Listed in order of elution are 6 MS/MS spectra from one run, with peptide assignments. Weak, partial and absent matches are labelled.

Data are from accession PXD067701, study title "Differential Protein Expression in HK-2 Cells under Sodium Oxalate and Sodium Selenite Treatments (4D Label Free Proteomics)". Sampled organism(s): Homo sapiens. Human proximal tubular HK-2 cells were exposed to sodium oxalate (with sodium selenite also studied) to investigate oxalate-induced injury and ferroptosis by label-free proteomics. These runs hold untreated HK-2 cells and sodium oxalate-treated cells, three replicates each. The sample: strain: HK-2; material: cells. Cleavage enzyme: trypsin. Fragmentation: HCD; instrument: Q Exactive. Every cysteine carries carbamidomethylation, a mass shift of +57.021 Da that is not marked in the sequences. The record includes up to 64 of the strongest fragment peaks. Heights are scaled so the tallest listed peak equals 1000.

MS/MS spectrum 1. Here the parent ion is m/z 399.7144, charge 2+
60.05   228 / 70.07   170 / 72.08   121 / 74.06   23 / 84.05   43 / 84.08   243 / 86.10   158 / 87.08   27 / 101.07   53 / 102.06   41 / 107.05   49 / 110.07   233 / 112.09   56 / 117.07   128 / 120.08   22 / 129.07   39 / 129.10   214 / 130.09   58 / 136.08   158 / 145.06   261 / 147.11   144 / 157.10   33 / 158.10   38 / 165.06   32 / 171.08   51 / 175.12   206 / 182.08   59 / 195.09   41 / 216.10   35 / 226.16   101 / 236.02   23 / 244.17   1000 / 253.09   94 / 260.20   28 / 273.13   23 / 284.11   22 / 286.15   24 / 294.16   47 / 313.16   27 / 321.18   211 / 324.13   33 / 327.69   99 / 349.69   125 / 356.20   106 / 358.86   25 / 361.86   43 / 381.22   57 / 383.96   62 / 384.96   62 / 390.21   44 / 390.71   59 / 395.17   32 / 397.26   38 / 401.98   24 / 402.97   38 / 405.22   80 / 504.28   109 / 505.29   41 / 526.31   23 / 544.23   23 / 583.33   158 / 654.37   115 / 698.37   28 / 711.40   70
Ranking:
1. SGAGEHLK, probability 0.99
Formula: C33H55N11O12
Ions assigned:
60.05   228 a1 / 70.07   170 ? / 72.08   121 ? / 74.06   23 ? / 84.05   43 imm. E-H2O / 84.08   243 imm. K-NH3 / 86.10   158 imm. L/I / 87.08   27 ? / 101.07   53 ? / 102.06   41 imm. E / 107.05   49 ? / 110.07   233 imm. H / 112.09   56 ? / 117.07   128 a2 / 120.08   22 ? / 129.07   39 ? / 129.10   214 y1-H2O / 130.09   58 y1-NH3 / 136.08   158 ? / 145.06   261 b2 / 147.11   144 y1 / 157.10   33 ? / 158.10   38 ? / 165.06   32 ? / 171.08   51 ? / 175.12   206 ? / 182.08   59 ? / 195.09   41 ? / 216.10   35 b3 / 226.16   101 ? / 236.02   23 ? / 244.17   1000 ? / 253.09   94 ? / 260.20   28 y2 / 273.13   23 ? / 284.11   22 ? / 286.15   24 ? / 294.16   47 ? / 313.16   27 ? / 321.18   211 ? / 324.13   33 int. GEH / 327.69   99 y6++ / 349.69   125 ? / 356.20   106 y7++ / 358.86   25 ? / 361.86   43 ? / 381.22   57 ? / 383.96   62 ? / 384.96   62 ? / 390.21   44 ? / 390.71   59 precursor-H2O++ / 395.17   32 int. AGEH / 397.26   38 y3 / 401.98   24 ? / 402.97   38 ? / 405.22   80 ? / 504.28   109 ? / 505.29   41 ? / 526.31   23 y4 / 544.23   23 ? / 583.33   158 y5 / 654.37   115 y6 / 698.37   28 ? / 711.40   70 y7

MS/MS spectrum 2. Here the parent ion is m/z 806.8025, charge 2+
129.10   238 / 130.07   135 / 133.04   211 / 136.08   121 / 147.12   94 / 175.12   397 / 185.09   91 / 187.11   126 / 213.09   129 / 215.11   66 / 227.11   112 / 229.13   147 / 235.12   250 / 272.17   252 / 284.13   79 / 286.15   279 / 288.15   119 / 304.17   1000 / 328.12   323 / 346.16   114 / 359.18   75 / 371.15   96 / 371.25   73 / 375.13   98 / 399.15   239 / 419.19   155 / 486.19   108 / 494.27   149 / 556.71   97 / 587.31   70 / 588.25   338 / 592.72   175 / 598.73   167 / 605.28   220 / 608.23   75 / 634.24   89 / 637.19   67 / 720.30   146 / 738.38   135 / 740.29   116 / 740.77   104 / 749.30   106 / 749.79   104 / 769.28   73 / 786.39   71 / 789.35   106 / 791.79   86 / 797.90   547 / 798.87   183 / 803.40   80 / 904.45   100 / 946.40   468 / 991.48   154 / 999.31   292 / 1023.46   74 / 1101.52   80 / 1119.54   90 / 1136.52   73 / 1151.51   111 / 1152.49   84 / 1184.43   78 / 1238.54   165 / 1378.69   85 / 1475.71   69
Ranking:
1. DPDASKPEDWDER and an iron(III) ion in place of three protons (+52.911 Da), position not fixed by the fragments, probability 0.90
Species: Homo sapiens
Ions assigned:
129.10   238 ? / 130.07   135 ? / 133.04   211 ? / 136.08   121 ? / 147.12   94 ? / 175.12   397 y1 / 185.09   91 a2 / 187.11   126 ? / 213.09   129 b2 / 215.11   66 ? / 227.11   112 ? / 229.13   147 ? / 235.12   250 ? / 272.17   252 ? / 284.13   79 int. PDA / 286.15   279 y2-H2O / 288.15   119 ? / 304.17   1000 y2 / 328.12   323 b3 / 346.16   114 ? / 359.18   75 ? / 371.15   96 ? / 371.25   73 ? / 375.13   98 ? / 399.15   239 b4 / 419.19   155 y3 / 486.19   108 b5 / 494.27   149 ? / 556.71   97 ? / 587.31   70 ? / 588.25   338 y4-NH3 / 592.72   175 ? / 598.73   167 y9-H2O++ / 605.28   220 y4 / 608.23   75 ? / 634.24   89 y10-H2O++ / 637.19   67 ? / 720.30   146 y5 / 738.38   135 ? / 740.29   116 ? / 740.77   104 y12-NH3++ / 749.30   106 ? / 749.79   104 ? / 769.28   73 ? / 786.39   71 ? / 789.35   106 ? / 791.79   86 ? / 797.90   547 ? / 798.87   183 ? / 803.40   80 ? / 904.45   100 ? / 946.40   468 ? / 991.48   154 ? / 999.31   292 y7 / 1023.46   74 ? / 1101.52   80 ? / 1119.54   90 ? / 1136.52   73 ? / 1151.51   111 ? / 1152.49   84 ? / 1184.43   78 ? / 1238.54   165 ? / 1378.69   85 ? / 1475.71   69 ?

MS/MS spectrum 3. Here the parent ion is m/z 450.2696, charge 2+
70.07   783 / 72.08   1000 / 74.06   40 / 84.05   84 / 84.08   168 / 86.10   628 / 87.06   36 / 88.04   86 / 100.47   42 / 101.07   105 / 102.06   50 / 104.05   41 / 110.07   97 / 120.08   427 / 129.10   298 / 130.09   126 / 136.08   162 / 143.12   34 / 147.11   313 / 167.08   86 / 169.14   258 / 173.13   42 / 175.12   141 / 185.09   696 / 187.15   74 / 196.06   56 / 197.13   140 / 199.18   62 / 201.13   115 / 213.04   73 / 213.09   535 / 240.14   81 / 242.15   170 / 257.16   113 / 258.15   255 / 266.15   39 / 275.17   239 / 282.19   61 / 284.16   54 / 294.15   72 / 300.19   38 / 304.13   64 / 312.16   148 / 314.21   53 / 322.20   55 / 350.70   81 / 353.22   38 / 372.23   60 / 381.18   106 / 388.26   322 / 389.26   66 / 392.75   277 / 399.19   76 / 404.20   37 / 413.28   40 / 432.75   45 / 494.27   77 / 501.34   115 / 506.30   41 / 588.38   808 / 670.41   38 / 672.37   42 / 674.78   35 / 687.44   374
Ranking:
1. DPVSIIQK, probability 0.99
Formula: C40H70N10O13
Species: Homo sapiens
Ions assigned:
70.07   783 imm. P / 72.08   1000 imm. V / 74.06   40 ? / 84.05   84 imm. Q-NH3 / 84.08   168 imm. K-NH3 / 86.10   628 imm. L/I / 87.06   36 ? / 88.04   86 a1 / 100.47   42 ? / 101.07   105 imm. Q / 102.06   50 ? / 104.05   41 ? / 110.07   97 ? / 120.08   427 ? / 129.10   298 y1-H2O / 130.09   126 y1-NH3 / 136.08   162 ? / 143.12   34 ? / 147.11   313 y1 / 167.08   86 ? / 169.14   258 int. PV-CO / 173.13   42 int. SI-CO / 175.12   141 ? / 185.09   696 a2 / 187.15   74 ? / 196.06   56 ? / 197.13   140 int. PV / 199.18   62 ? / 201.13   115 int. SI / 213.04   73 ? / 213.09   535 b2 / 240.14   81 ? / 242.15   170 int. IQ / 257.16   113 y2-H2O / 258.15   255 y2-NH3 / 266.15   39 ? / 275.17   239 y2 / 282.19   61 ? / 284.16   54 a3 / 294.15   72 b3-H2O / 300.19   38 ? / 304.13   64 ? / 312.16   148 b3 / 314.21   53 int. SII / 322.20   55 ? / 350.70   81 ? / 353.22   38 ? / 372.23   60 ? / 381.18   106 b4-H2O / 388.26   322 y3 / 389.26   66 ? / 392.75   277 y7++ / 399.19   76 b4 / 404.20   37 ? / 413.28   40 int. VSII / 432.75   45 ? / 494.27   77 b5-H2O / 501.34   115 y4 / 506.30   41 ? / 588.38   808 y5 / 670.41   38 y6-NH3 / 672.37   42 ? / 674.78   35 ? / 687.44   374 y6

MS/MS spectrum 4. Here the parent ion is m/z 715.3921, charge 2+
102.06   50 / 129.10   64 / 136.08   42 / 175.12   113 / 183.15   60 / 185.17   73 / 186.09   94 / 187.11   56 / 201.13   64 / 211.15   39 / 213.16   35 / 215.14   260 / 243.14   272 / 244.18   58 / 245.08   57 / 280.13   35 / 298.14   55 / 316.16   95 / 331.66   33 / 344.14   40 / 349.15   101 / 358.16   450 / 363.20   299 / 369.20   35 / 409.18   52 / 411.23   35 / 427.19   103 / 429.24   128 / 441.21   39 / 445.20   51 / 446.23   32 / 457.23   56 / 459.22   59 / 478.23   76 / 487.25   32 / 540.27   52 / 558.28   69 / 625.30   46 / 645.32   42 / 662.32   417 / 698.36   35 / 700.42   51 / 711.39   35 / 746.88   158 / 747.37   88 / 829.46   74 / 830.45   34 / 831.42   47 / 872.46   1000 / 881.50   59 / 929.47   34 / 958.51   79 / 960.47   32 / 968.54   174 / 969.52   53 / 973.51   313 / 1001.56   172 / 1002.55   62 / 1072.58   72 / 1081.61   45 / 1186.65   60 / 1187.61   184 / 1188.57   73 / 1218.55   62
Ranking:
1. ANYISGIQTIGHR, probability 0.80
Ions assigned:
102.06   50 ? / 129.10   64 ? / 136.08   42 imm. Y / 175.12   113 y1 / 183.15   60 ? / 185.17   73 ? / 186.09   94 b2 / 187.11   56 ? / 201.13   64 ? / 211.15   39 ? / 213.16   35 ? / 215.14   260 ? / 243.14   272 ? / 244.18   58 ? / 245.08   57 ? / 280.13   35 ? / 298.14   55 ? / 316.16   95 ? / 331.66   33 ? / 344.14   40 ? / 349.15   101 b3 / 358.16   450 ? / 363.20   299 ? / 369.20   35 y3 / 409.18   52 ? / 411.23   35 ? / 427.19   103 ? / 429.24   128 ? / 441.21   39 ? / 445.20   51 ? / 446.23   32 ? / 457.23   56 ? / 459.22   59 ? / 478.23   76 ? / 487.25   32 ? / 540.27   52 ? / 558.28   69 ? / 625.30   46 ? / 645.32   42 ? / 662.32   417 ? / 698.36   35 ? / 700.42   51 ? / 711.39   35 y6 / 746.88   158 ? / 747.37   88 ? / 829.46   74 ? / 830.45   34 ? / 831.42   47 ? / 872.46   1000 ? / 881.50   59 y8 / 929.47   34 ? / 958.51   79 ? / 960.47   32 ? / 968.54   174 y9 / 969.52   53 ? / 973.51   313 ? / 1001.56   172 ? / 1002.55   62 ? / 1072.58   72 ? / 1081.61   45 y10 / 1186.65   60 ? / 1187.61   184 ? / 1188.57   73 ? / 1218.55   62 ?

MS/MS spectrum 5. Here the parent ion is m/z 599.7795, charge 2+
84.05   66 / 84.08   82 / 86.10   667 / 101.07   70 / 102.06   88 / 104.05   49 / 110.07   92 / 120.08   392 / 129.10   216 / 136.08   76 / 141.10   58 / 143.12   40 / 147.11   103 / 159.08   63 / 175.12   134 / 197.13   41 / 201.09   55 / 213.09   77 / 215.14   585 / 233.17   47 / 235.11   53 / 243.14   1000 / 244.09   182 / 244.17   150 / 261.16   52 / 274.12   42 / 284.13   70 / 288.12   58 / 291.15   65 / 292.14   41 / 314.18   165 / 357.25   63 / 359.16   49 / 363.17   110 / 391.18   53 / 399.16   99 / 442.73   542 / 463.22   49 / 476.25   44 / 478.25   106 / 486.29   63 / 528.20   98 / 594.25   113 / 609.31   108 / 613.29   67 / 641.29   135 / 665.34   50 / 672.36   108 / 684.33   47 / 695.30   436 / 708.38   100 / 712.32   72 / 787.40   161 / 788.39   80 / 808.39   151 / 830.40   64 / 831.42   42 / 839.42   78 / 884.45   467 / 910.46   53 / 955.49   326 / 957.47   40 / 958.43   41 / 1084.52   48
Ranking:
1. AGDFITMQCR, probability 0.90
Formula: C49H79N15O16S2
Species: Homo sapiens
Ions assigned:
84.05   66 imm. Q-NH3 / 84.08   82 ? / 86.10   667 imm. L/I / 101.07   70 a2 / 102.06   88 ? / 104.05   49 imm. M / 110.07   92 ? / 120.08   392 imm. F / 129.10   216 ? / 136.08   76 ? / 141.10   58 ? / 143.12   40 ? / 147.11   103 ? / 159.08   63 ? / 175.12   134 y1 / 197.13   41 ? / 201.09   55 ? / 213.09   77 ? / 215.14   585 ? / 233.17   47 ? / 235.11   53 ? / 243.14   1000 ? / 244.09   182 b3 / 244.17   150 ? / 261.16   52 ? / 274.12   42 ? / 284.13   70 ? / 288.12   58 ? / 291.15   65 ? / 292.14   41 ? / 314.18   165 ? / 357.25   63 ? / 359.16   49 ? / 363.17   110 ? / 391.18   53 ? / 399.16   99 ? / 442.73   542 ? / 463.22   49 ? / 476.25   44 ? / 478.25   106 ? / 486.29   63 ? / 528.20   98 ? / 594.25   113 y4 / 609.31   108 ? / 613.29   67 ? / 641.29   135 ? / 665.34   50 ? / 672.36   108 ? / 684.33   47 ? / 695.30   436 y5 / 708.38   100 ? / 712.32   72 ? / 787.40   161 ? / 788.39   80 ? / 808.39   151 y6 / 830.40   64 ? / 831.42   42 ? / 839.42   78 ? / 884.45   467 ? / 910.46   53 ? / 955.49   326 ? / 957.47   40 ? / 958.43   41 ? / 1084.52   48 ?

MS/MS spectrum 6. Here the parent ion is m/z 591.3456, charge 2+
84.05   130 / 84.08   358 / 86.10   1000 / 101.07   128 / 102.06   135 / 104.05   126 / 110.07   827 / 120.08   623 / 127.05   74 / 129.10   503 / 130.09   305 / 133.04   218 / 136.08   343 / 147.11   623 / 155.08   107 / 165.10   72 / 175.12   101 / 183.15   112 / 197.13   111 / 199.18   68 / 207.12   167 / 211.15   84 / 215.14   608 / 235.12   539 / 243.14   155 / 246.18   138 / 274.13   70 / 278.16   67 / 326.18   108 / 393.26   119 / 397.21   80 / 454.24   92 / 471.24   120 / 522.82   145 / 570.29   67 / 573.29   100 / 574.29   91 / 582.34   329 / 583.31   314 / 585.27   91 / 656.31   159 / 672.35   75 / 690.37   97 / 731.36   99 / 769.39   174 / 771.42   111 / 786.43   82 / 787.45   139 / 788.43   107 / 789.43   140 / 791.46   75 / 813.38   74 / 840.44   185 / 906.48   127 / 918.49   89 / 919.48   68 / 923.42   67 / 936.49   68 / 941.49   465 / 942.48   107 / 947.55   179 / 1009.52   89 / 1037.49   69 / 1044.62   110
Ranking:
1. HPGVAEVVFVK, probability 0.99
Formula: C56H88N14O14
Species: Homo sapiens
Ions assigned:
84.05   130 imm. E-H2O / 84.08   358 imm. K-NH3 / 86.10   1000 ? / 101.07   128 ? / 102.06   135 imm. E / 104.05   126 ? / 110.07   827 imm. H / 120.08   623 imm. F / 127.05   74 ? / 129.10   503 y1-H2O / 130.09   305 y1-NH3 / 133.04   218 ? / 136.08   343 ? / 147.11   623 y1 / 155.08   107 ? / 165.10   72 ? / 175.12   101 ? / 183.15   112 ? / 197.13   111 ? / 199.18   68 ? / 207.12   167 ? / 211.15   84 ? / 215.14   608 ? / 235.12   539 b2 / 243.14   155 ? / 246.18   138 y2 / 274.13   70 b3-H2O / 278.16   67 ? / 326.18   108 ? / 393.26   119 y3 / 397.21   80 ? / 454.24   92 ? / 471.24   120 ? / 522.82   145 y10++ / 570.29   67 ? / 573.29   100 b6-H2O / 574.29   91 ? / 582.34   329 precursor-H2O++ / 583.31   314 ? / 585.27   91 ? / 656.31   159 ? / 672.35   75 b7-H2O / 690.37   97 b7 / 731.36   99 ? / 769.39   174 ? / 771.42   111 b8-H2O / 786.43   82 ? / 787.45   139 ? / 788.43   107 ? / 789.43   140 b8 / 791.46   75 y7 / 813.38   74 ? / 840.44   185 ? / 906.48   127 ? / 918.49   89 b9-H2O / 919.48   68 ? / 923.42   67 ? / 936.49   68 b9 / 941.49   465 ? / 942.48   107 ? / 947.55   179 y9 / 1009.52   89 ? / 1037.49   69 ? / 1044.62   110 y10